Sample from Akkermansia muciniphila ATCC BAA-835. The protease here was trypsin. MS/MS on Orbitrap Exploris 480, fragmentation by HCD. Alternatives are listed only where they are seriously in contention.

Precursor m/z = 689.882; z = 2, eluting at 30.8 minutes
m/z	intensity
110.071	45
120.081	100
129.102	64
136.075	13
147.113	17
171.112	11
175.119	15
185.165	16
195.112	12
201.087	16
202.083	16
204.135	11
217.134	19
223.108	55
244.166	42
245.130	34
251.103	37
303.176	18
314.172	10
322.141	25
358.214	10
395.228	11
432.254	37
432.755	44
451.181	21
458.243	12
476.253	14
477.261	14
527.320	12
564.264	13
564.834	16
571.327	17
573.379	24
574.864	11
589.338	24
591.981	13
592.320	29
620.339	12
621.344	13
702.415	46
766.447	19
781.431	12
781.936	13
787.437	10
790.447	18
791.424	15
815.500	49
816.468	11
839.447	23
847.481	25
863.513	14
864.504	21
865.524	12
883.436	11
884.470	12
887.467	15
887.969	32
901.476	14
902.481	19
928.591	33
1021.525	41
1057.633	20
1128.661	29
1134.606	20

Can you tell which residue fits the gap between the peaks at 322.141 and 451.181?
They sit 129.040 apart, and that matches glutamate (E) (residue mass 129.043).

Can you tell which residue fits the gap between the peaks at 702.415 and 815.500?
Subtraction gives 113.085, which matches the residue mass of leucine or isoleucine (L/I) (113.084).

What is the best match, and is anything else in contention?
SYAELIEGKLAGK
Match probability: 99%
Also possible: none found

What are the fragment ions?
y1-H2O 129.102 | immonium Y 136.075 | y1 147.113 | y2 204.135 | a2 223.108 | b2 251.103 | internal AEL 314.172 | b3 322.141 | b4 451.181 | b5 564.264 | y11^2 564.834 | y6 573.379 | y7 702.415 | y8 815.500 | y9 928.591 | y10 1057.633 | y11 1128.661

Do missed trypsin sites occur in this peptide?
Number missed: 1, directly after K9.

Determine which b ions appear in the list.
b2, b3, b4 and b5.

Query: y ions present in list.
y1, y2, y6, y7, y8, y9, y10 and y11.

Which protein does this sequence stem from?
TPR repeat-containing protein (Amuc_0466, B2UNJ2), residues 228 to 240.